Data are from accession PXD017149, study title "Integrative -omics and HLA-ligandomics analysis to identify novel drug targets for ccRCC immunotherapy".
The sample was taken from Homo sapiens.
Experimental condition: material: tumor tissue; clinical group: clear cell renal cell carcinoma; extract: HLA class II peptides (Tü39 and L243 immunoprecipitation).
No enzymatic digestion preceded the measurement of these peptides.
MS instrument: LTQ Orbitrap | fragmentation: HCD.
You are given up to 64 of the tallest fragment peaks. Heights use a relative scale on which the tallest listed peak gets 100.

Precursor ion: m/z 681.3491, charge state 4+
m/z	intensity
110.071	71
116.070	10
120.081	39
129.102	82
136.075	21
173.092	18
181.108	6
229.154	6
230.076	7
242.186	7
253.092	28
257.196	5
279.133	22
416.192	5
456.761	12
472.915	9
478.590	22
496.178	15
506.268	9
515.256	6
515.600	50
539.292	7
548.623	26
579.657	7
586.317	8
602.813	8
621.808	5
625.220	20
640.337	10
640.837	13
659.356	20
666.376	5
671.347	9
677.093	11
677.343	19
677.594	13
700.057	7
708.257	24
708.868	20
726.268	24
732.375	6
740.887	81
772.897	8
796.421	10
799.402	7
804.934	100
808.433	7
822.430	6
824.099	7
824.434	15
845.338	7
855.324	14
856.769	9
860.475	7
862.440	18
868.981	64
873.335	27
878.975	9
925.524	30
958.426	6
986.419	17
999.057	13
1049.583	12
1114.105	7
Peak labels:
y2 +PY 279.133
y3 +H 416.192
y7^2 456.761
y9^2 +YE 602.813
y10^2 +L 659.356
y11^2 +Y 740.887
y12^2 +K 804.934
y13^2 +K 868.981
y13^3 579.657
y14^2 +L 925.524
y15^2 +F 999.057
y15^3 666.376
y16^2 +T 1049.583
y16^3 700.057
y17^2 +E 1114.105
y19^3 +NE 824.099
y20^3 +D 862.440
b2 +HD 253.092
b4 +NE 496.178
b5 +E 625.220
b6 +T 726.268
b7 +F 873.335
b8 +L 986.419
b10^2 +KK 621.808
y11-NH3^2 732.375
y12-NH3^2 796.421
y13-NH3^2 860.475
b6-H2O 708.257
b7-H2O 855.324
a7 845.338
a8 958.426
precursor-NH3^4 677.093
internal-DN 230.076
internal-LK 242.186
internal-KK 257.196
immonium H 110.071
immonium F 120.081
immonium Y 136.075
precursor-NH3^4 iso1 677.343
precursor-NH3^4 iso2 677.594
y19^3 iso1 824.434
Candidate sequences: {"HDNEETFLKKYLYEIARRHPY": "very strong, 99%"}
Mods: none
Chemical formula: C125H184N34O35
Calculated mass: 2721.3663 Da
Precursor mass error: +0.4 ppm
Explained intensity: 70%
Backbone bonds with an ion: 14 of 20
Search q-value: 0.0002
Taxon: Homo sapiens
Residues the ladder does not order: N3-E4, Y13-E14, I15-R18, P20-Y21